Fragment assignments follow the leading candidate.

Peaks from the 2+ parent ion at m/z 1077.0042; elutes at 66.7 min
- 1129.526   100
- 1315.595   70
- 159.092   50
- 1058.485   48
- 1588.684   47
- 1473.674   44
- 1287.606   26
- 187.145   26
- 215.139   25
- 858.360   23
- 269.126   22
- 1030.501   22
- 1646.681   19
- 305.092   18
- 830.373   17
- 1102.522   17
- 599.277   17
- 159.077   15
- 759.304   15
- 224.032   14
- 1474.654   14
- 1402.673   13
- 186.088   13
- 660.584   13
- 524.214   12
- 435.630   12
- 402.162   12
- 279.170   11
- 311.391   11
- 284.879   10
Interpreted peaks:
mz,ion
159.077,internal SA
159.092,immonium W
186.088,internal GQ
187.145,internal TL-CO
215.139,internal TL
279.170,y2
402.162,internal DGQT
599.277,b5
759.304,b6
830.373,a7
858.360,b7
1058.485,b9
1129.526,b10
1287.606,a11
1315.595,b11
1473.674,b13
1588.684,b14
Candidates, best first: {"SREPEC(+57.02)VSLAWSADGQTLF": 0.99}
Modified residues: carbamidomethylation on C6
Error: +2.0 ppm
Intensity explained: 74%
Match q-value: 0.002
Protein match: Guanine nucleotide-binding protein subunit beta-like protein (SMACR_07639, A0A8S9A073)
Position in protein: 281-299
Observed mass: 2151.994 Da
Stretches of unproven order: S1-E5, S8-L9, S12-A13, G15-T17, L18-F19

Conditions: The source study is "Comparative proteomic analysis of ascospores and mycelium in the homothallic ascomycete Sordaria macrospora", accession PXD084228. This one is from Sordaria macrospora. Experimental condition: genotype: wild type; medium: SWG medium. The proteins had been digested by trypsin. Mass spectrometer: Q Exactive HF. Fragmentation method: HCD.